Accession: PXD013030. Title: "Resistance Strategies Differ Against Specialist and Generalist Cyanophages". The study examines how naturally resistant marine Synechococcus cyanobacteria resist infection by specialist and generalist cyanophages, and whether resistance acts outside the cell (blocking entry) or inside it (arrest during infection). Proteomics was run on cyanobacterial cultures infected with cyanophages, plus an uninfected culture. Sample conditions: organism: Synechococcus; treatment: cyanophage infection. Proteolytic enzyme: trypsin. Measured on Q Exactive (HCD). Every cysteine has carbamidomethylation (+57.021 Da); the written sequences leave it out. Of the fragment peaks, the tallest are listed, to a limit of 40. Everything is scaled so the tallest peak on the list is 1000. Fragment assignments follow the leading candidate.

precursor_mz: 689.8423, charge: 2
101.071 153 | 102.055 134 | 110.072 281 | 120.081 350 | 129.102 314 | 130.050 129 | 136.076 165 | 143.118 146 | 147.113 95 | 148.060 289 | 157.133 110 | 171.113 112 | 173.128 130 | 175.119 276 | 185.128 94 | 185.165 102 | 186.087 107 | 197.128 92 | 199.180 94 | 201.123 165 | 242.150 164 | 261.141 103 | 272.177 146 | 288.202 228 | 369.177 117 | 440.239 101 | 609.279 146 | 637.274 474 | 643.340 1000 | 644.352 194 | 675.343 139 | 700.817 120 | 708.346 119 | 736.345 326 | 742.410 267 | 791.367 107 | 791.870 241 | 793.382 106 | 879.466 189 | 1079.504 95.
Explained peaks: 643.340 -> y5+, 637.274 -> b6+, 736.345 -> b7+, 110.072 -> H immonium, 175.119 -> y1+, 742.410 -> y6+, 288.202 -> y2+, 879.466 -> y7+, 201.123 -> int(LS), 101.071 -> Q immonium, 609.279 -> a6+, 143.118 -> int(GL-CO), 102.055 -> E immonium, 173.128 -> int(LS-CO), 708.346 -> a7+, 369.177 -> b4+, 171.113 -> int(GL), 440.239 -> y7++, 197.128 -> int(VP)
Interpretation: (pyro)-QGLSMHVPEELR (99%)
Modified residues: cyclisation to pyroglutamate on the N-terminus | Formula: C59H95N17O19S | Intensity explained: 58% | Bond coverage: 6 of 11 | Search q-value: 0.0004 | Residues the ladder does not order: Q1-S4, P8-E10